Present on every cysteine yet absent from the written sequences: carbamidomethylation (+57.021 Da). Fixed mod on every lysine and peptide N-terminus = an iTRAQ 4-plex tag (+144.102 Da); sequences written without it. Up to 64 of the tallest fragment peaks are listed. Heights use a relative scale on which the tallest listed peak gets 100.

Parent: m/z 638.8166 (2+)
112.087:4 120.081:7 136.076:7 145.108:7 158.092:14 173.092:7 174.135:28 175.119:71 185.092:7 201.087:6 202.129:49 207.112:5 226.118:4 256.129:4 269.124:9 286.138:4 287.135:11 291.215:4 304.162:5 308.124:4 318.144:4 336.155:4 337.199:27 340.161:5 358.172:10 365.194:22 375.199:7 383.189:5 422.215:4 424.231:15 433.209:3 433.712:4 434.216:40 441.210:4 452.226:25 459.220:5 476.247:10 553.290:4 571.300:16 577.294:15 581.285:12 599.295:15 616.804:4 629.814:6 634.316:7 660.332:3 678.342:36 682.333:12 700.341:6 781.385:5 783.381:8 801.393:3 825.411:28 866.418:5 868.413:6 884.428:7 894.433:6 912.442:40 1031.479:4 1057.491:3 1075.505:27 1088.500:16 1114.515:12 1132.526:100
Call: GYSFTTTAER, probability 0.99
Precursor mass error: -2.4 ppm | Intensity explained: 73%
Fragment ions: 175.119 (y1) | 304.162 (y2) | 375.199 (y3) | 476.247 (y4) | 577.294 (y5) | 678.342 (y6) | 825.411 (y7) | 912.442 (y8) | 1075.505 (y9) | 202.129 (b1) | 365.194 (b2) | 452.226 (b3) | 599.295 (b4) | 700.341 (b5) | 801.393 (b6) | 158.092 (y1-NH3) | 287.135 (y2-NH3) | 358.172 (y3-NH3) | 459.220 (y4-NH3) | 660.332 (y6-H2O) | 894.433 (y8-H2O) | 1057.491 (y9-H2O) | 434.216 (b3-H2O) | 581.285 (b4-H2O) | 682.333 (b5-H2O) | 783.381 (b6-H2O) | 884.428 (b7-H2O) | 174.135 (a1) | 337.199 (a2) | 424.231 (a3) | 571.300 (a4) | 629.814 (prec-H2O++) | 173.092 (internal TA) | 201.087 (internal AE) | 318.144 (internal SFT-H2O) | 336.155 (internal SFT) | 112.087 (immonium R-NH3) | 120.081 (immonium F) | 136.076 (immonium Y) | 145.108 (tag ion)

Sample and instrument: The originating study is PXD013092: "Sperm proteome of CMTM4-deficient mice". Species: Mus musculus. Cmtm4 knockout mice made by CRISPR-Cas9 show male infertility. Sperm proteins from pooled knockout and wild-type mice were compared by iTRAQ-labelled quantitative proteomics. Experimental condition: material: sperm; itraq mix: Cmtm4 knockout and wild type. Proteins were digested with trypsin. The instrument in this experiment was Q Exactive.